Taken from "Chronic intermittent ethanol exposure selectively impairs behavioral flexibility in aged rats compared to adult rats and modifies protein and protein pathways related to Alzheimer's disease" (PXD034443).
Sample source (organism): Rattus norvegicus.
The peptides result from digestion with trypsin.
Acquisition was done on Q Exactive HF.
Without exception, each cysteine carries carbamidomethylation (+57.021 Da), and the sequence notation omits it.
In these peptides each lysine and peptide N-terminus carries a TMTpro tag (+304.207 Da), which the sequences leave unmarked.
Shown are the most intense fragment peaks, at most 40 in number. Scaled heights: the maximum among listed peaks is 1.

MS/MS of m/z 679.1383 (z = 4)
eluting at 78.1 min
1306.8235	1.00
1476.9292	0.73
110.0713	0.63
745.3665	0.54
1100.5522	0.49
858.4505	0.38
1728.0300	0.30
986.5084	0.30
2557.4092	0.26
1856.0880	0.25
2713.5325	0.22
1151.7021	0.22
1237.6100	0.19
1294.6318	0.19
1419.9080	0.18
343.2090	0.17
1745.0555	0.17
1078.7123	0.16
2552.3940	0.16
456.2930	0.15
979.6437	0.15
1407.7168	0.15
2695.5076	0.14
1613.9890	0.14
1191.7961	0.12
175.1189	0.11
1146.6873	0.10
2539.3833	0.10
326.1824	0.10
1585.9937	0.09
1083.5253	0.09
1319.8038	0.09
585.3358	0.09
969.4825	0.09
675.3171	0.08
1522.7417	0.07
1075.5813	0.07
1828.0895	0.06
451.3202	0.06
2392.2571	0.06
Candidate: KLEVLDIGHNQICELPAR
Posterior probability: 99%
Next best: none
Precursor error: -0.0 ppm
Bonds covered: 14 of 17
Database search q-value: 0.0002
Residues the ladder does not order: K1-E3, P16-A17
Assignments: immonium H = 110.0713, y1+ = 175.1189, y3-NH3+ = 326.1824, y3+ = 343.2090, y4+ = 456.2930, y5+ = 585.3358, y6+ = 745.3665, y7+ = 858.4505, y8-NH3+ = 969.4825, b3+ = 979.6437, y8+ = 986.5084, b4+ = 1078.7123, y9-NH3+ = 1083.5253, y9+ = 1100.5522, b5+ = 1191.7961, y10+ = 1237.6100, y11+ = 1294.6318, b6+ = 1306.8235, y12+ = 1407.7168, b7+ = 1419.9080, b8+ = 1476.9292, y13+ = 1522.7417, a9+ = 1585.9937, b9+ = 1613.9890, b10+ = 1728.0300, a11+ = 1828.0895, b11+ = 1856.0880, parent+ = 2713.5325